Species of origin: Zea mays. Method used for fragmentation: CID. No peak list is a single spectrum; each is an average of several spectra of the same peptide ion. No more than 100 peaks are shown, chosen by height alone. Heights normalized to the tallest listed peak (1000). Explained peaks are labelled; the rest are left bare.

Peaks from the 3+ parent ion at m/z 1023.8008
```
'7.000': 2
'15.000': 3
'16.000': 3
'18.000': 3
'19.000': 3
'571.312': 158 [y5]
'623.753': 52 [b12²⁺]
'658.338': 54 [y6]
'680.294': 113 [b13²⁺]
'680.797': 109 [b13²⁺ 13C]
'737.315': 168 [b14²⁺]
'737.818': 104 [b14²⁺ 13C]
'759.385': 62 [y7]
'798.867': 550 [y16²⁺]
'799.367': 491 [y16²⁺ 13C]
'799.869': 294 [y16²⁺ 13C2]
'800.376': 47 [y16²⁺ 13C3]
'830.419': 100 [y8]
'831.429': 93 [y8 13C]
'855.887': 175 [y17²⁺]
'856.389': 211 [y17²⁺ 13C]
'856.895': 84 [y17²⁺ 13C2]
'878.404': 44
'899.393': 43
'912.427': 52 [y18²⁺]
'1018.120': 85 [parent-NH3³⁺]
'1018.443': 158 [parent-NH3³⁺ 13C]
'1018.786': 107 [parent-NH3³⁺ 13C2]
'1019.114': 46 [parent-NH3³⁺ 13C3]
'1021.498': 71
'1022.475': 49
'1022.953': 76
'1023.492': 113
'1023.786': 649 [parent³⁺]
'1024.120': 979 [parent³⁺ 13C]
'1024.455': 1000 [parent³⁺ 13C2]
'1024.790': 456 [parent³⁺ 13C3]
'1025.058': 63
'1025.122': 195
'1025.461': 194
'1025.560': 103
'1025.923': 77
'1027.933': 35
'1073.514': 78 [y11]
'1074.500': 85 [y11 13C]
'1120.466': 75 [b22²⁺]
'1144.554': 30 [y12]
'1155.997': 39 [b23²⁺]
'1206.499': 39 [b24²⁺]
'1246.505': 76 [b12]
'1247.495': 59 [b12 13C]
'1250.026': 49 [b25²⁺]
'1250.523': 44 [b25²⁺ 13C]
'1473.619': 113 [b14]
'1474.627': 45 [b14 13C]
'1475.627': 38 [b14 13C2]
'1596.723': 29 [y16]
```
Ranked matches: {"KGNEDNSGESEVINPPEEAGGEATSPLEGR": 0.90}
Formula: C124H197N37O54
Calculated monoisotopic mass: 3068.3807 Da
Share of listed intensity explained: 87%
Stretches of unproven order: K1-V12, P15-E18, G20-E22, P26-R30